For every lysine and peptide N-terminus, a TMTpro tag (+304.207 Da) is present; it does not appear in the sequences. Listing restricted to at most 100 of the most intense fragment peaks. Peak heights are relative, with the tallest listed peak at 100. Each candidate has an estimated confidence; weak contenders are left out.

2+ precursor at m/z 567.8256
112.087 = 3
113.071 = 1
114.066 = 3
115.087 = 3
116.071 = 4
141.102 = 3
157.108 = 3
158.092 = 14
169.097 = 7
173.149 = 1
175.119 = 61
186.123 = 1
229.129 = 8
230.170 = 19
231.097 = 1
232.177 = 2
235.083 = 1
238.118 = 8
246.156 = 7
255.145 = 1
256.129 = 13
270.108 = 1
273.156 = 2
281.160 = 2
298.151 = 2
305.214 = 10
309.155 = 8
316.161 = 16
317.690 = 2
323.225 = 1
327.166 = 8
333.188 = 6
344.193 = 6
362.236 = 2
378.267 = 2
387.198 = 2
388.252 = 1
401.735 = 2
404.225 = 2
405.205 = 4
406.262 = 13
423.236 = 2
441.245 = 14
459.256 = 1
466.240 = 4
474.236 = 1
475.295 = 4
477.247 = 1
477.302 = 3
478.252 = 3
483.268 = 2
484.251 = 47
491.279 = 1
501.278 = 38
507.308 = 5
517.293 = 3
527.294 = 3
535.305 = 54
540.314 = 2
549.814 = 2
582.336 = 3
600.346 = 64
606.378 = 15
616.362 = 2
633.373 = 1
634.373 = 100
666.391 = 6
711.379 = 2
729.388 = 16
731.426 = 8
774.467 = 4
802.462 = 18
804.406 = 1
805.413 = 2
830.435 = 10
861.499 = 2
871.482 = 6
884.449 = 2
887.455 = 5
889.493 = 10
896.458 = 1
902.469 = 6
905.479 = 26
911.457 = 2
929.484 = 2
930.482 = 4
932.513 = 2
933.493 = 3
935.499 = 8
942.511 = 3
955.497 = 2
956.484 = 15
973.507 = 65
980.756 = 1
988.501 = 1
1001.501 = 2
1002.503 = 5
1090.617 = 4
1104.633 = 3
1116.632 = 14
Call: TEVPASAR, 99%
Modifications: only the fixed ones
Chemical formula: C42[13C]7H84N12[15N]2O16
Calculated mass: 1133.6365 Da
Share of listed intensity explained: 65%
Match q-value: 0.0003
Protein match: Meprin A subunit alpha (Mep1a, P28825)
Measured neutral mass: 1133.637 Da
Residues the ladder does not order: none
Interpreted peaks: 175.119 (y1 +R) | 246.156 (y2 +A) | 333.188 (y3 +S) | 404.225 (y4 +A) | 501.278 (y5 +P) | 600.346 (y6 +V) | 729.388 (y7 +E) | 406.262 (b1 +T) | 535.305 (b2 +E) | 634.373 (b3 +V) | 731.426 (b4 +P) | 802.462 (b5 +A) | 889.493 (b6 +S) | 157.108 (y1-H2O) | 158.092 (y1-NH3) | 229.129 (y2-NH3) | 316.161 (y3-NH3) | 387.198 (y4-NH3) | 483.268 (y5-H2O) | 484.251 (y5-NH3) | 582.336 (y6-H2O) | 711.379 (y7-H2O) | 517.293 (b2-H2O) | 616.362 (b3-H2O) | 871.482 (b6-H2O) | 378.267 (a1) | 507.308 (a2) | 606.378 (a3) | 774.467 (a5) | 861.499 (a6) | 141.102 (PA-CO internal) | 169.097 (PA internal) | 238.118 (PAS-H2O internal) | 256.129 (PAS internal) | 327.166 (PASA internal) | 112.087 (R-NH3 immonium) | 305.214 (cleaved tag)

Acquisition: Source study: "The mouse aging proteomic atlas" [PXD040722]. Biological source: Mus musculus. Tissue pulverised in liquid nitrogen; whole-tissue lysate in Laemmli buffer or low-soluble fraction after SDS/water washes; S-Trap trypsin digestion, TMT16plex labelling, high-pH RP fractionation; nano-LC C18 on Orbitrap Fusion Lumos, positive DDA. Conditions of this sample: strain: C57BL/6J; genotype: wild type; mixed in run: ages 6, 15, 24 and 30 months. Peptides were produced with trypsin as the protease. Analysis was carried out on Orbitrap Fusion Lumos.